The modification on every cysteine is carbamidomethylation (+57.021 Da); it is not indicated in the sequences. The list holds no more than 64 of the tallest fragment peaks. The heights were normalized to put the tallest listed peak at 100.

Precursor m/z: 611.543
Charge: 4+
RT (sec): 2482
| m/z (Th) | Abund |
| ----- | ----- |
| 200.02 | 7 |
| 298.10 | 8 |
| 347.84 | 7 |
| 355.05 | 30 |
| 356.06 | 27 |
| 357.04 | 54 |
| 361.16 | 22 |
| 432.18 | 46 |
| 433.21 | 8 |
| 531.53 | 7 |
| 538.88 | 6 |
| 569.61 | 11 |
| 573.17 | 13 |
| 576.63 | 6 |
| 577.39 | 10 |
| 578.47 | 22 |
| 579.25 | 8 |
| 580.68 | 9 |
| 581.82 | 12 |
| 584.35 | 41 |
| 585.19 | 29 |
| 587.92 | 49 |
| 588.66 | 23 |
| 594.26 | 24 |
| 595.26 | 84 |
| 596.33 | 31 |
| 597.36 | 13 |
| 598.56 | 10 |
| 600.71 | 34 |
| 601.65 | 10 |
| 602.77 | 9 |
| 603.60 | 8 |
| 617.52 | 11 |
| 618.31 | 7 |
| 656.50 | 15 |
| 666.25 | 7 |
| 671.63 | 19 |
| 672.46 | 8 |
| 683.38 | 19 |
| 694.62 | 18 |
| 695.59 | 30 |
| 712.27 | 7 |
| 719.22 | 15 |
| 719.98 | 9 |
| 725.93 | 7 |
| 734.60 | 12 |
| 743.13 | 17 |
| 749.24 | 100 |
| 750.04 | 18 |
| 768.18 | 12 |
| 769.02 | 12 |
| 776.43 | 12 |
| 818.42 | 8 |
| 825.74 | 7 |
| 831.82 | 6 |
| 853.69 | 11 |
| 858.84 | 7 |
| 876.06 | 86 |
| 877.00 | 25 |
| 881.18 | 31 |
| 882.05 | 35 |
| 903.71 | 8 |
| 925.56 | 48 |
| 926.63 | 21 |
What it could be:
1) AQAEALVPQLLAFGATDVYAADR and an iron(III) ion in place of three protons (+52.911 Da), position not fixed by the fragments | tentative
Observed mass: 2442.143 Da
Interpreted peaks: y5 = 595.26 | y4 = 432.18 | b6 = 584.35 | y16++ = 881.18 | y5 isotope = 596.33 | y3 = 361.16 | b7 = 683.38 | y5++ = 298.10 | y4 isotope = 433.21 | y13++ = 712.27 | b7-NH3 = 666.25 | y6++ = 347.84 | b2 = 200.02

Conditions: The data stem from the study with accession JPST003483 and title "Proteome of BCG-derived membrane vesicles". The sample under study is from Mycobacterium tuberculosis variant bovis BCG. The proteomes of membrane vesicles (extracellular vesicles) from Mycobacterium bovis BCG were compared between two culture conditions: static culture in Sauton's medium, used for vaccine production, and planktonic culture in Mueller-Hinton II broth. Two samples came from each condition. Vesicle proteins (10 µg) separated by 12% SDS-PAGE, Coomassie stained, 4 gel pieces per lane excised, reduced, alkylated, trypsin in-gel digested; nanoLC-MS/MS on Orbitrap Velos Pro with Advance UHPLC. Experimental condition: strain: BCG; material: membrane vesicles; extract: SDS-PAGE in-gel tryptic digest. enzyme=trypsin. Source instrument: LTQ Orbitrap Velos Pro. MS2 resolution: low (0.5 m/z tolerance).